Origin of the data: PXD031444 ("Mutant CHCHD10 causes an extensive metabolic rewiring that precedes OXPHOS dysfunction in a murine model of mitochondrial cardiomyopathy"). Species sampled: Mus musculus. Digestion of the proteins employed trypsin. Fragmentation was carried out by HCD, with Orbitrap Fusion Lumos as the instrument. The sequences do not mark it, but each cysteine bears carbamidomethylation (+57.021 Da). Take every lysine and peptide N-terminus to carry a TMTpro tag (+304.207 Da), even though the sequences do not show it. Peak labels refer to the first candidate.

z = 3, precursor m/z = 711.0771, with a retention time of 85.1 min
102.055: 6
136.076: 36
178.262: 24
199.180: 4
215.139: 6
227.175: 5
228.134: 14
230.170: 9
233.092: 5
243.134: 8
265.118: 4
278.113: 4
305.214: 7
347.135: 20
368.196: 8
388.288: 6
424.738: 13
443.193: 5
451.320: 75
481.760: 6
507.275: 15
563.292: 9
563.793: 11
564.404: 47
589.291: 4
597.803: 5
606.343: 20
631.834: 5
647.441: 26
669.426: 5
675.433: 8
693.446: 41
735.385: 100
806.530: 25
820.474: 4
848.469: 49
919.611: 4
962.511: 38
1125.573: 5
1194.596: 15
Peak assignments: 451.32 y1 +K | 564.40 y2 +I | 693.45 y3 +E | 806.53 y4 +I | 919.61 y5 +L | 507.28 b2 +SD | 606.34 b3 +V | 735.39 b4 +E | 848.47 b5 +I | 962.51 b6 +N | 1125.57 b7 +Y | 675.43 y3-H2O | 1194.60 b8-H2O | 820.47 a5 | 199.18 internal LI-CO | 215.14 internal EI-CO | 227.18 internal LI | 228.13 internal IN | 243.13 internal EI | 278.11 internal NY | 102.06 immonium E | 136.08 immonium Y | 305.21 intact tag
Potential peptides:
* SDVEINYSLIEIK (prob. 99%)
Mods: only the fixed ones
Chemical formula: C84[13C]14H161N17[15N]4O30
Mass error: +1.2 ppm
Intensity explained: 77%
Cleavages seen: 11 of 12
Protein's organism: Mus musculus
Neutral mass: 2130.209 Da
Order not shown by the fragments: S1-D2